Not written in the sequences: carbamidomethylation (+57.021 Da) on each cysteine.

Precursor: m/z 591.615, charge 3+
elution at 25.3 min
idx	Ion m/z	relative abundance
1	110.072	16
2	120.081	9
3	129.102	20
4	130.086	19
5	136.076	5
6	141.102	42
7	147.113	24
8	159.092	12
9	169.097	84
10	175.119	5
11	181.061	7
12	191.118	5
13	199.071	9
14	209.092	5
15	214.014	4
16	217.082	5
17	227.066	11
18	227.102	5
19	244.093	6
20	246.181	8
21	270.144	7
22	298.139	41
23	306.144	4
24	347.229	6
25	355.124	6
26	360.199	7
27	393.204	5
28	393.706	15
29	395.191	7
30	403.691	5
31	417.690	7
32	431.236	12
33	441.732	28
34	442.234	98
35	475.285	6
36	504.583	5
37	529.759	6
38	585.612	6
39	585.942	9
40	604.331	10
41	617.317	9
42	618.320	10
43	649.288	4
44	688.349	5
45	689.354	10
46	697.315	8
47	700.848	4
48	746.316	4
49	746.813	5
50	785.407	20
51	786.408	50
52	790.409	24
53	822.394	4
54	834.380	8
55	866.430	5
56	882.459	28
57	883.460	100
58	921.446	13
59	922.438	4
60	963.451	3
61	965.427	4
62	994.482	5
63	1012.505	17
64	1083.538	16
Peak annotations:
mz,ion
147.113,y1
246.181,y2
347.229,y3
475.285,y4
604.331,y5
790.409,y6
921.446,y7
529.759,y8^2
700.848,y11^2
822.394,y13^2
129.102,y1-H2O
130.086,y1-NH3
227.066,b2-H2O
355.124,b3-H2O
697.315,b6-H2O
834.380,b7-H2O
417.690,b7-H2O^2
965.427,b8-H2O
217.082,a2
585.612,parent-H2O^3
585.942,parent-NH3^3
110.072,immonium H
159.092,immonium W
Candidate: EDQDKVHMWEQTVK
Confidence in the match: 99%
Alternative assignments: nothing close
Modifications: none
Chemical formula: C76H117N21O26S
Theoretical neutral mass: 1771.8199 Da
Explained intensity: 25%
Precursor neutral mass: 1771.823 Da
Order not fixed by the main ion series: D2-Q3, D4-V6

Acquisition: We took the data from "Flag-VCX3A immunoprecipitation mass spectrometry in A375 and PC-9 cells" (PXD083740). The sample was prepared from Homo sapiens. The sample: material: nuclear extract; genotype: doxycycline-inducible 3xFlag-VCX3A; extract: anti-Flag immunoprecipitate. For digestion, trypsin was used. Instrument and fragmentation method: Q Exactive HF, HCD.